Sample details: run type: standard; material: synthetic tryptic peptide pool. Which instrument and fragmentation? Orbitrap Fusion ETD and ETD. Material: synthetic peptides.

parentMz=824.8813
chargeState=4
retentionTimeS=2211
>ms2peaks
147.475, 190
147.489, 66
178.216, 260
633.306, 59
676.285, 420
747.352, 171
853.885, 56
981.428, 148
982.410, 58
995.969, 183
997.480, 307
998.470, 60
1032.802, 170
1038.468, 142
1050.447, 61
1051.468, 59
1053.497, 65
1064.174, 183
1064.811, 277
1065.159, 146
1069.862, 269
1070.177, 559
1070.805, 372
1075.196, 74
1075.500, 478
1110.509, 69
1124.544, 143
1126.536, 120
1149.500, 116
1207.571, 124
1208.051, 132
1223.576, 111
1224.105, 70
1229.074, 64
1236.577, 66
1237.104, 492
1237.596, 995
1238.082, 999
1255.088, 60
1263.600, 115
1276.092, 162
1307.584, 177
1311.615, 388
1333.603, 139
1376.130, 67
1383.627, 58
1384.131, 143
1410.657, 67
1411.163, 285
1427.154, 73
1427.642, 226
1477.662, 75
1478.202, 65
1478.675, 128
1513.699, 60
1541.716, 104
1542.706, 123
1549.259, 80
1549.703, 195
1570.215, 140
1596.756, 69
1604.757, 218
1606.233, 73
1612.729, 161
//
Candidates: {"SPWC[Carbamidomethyl]QNPYVSAHPYC[Carbamidomethyl]PLIEPHNTSTAGGR": "firm"}
Error: +1.0 ppm
Explained intensity: 30%
Backbone bonds with an ion: 17 of 28
Measured neutral mass: 3295.496 Da
Residues the ladder does not order: W3-Q5, N6-Y8, S10-A11, H12-P13, Y14-P16, E19-P20, A26-G28
Identified fragments: 997.480 = y10, 633.306 = z7, 747.352 = z8 +N, 1110.509 = z11 +EPH, 1223.576 = z12 +I, 995.969 = z18²⁺, 1124.544 = z21²⁺ +VSA, 1311.615 = z24²⁺ +NPY, 1032.802 = z27³⁺ +WC[Carbamidomethyl]Q, 1065.159 = z28³⁺ +P, 676.285 = c5, 1050.447 = c8 +NPY, 1149.500 = c9 +V, 1307.584 = c11 +SA, 1541.716 = c13 +HP, 981.428 = c16²⁺ +YC[Carbamidomethyl]P, 1207.571 = c20²⁺, 1276.092 = c21²⁺ +H, 1383.627 = c23²⁺ +NT, 1427.154 = c24²⁺ +S, 1477.662 = c25²⁺ +T, 1570.215 = c28²⁺ +AGG, 1384.131 = c23²⁺+i